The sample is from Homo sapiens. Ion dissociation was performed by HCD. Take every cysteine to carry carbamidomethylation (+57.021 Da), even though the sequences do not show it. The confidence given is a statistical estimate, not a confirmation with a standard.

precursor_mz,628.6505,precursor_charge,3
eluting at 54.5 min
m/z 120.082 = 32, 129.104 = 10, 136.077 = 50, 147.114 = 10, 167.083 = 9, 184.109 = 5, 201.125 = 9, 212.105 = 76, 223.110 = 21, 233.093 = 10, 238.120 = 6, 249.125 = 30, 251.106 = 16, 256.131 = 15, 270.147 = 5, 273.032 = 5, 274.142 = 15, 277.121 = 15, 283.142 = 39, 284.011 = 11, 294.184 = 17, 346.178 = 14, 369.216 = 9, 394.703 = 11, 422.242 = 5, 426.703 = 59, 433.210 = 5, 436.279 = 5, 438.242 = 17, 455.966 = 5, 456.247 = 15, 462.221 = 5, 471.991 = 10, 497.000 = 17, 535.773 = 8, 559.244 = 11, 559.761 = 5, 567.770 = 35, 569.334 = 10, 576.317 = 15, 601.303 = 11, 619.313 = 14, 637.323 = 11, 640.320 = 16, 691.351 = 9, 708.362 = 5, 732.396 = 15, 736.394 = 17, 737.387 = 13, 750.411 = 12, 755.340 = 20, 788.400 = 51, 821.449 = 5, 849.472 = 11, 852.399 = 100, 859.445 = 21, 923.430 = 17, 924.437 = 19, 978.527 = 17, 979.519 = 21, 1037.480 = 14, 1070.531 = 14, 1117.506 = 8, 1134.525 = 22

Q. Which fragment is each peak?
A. 147.114 -> y1 +K; 294.184 -> y2 +F; 422.242 -> y3 +Q; 640.320 -> y5 +M[Oxidation]A; 755.340 -> y6 +D; 852.399 -> y7 +P; 426.703 -> y7²⁺; 923.430 -> y8 +A; 462.221 -> y8²⁺; 1037.480 -> y9 +N; 1134.525 -> y10 +P; 567.770 -> y10²⁺; 251.106 -> b2 +YS; 637.323 -> b6; 750.411 -> b7 +L; 129.104 -> y1-H2O; 576.317 -> y5-CH4SO; 691.351 -> y6-CH4SO; 788.400 -> y7-CH4SO; 394.703 -> y7-CH4SO²⁺; 1070.531 -> y10-CH4SO; 1117.506 -> y10-NH3; 535.773 -> y10-CH4SO²⁺; 708.362 -> y13-H2O²⁺; 233.093 -> b2-H2O; 346.178 -> b3-H2O; 433.210 -> b4-H2O; 619.313 -> b6-H2O; 732.396 -> b7-H2O; 223.110 -> a2; 184.109 -> internal PN-CO; 201.125 -> internal SL; 212.105 -> internal PN; 256.131 -> internal SSV-H2O; 274.142 -> internal SSV; 283.142 -> internal PNA; 120.082 -> imm. F; 136.077 -> imm. Y; 924.437 -> y8 M+1

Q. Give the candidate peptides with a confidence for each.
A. YSLSSVLPNAPDM[Oxidation]AQFK
Confidence: near certain, 99%

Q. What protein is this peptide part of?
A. ADP-ribosylation factor GTPase-activating protein 3 (ARFGAP3, Q9NP61), residues 473 to 489.

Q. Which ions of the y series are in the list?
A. y1, y2, y3, y5, y6, y7, y8, y9 and y10.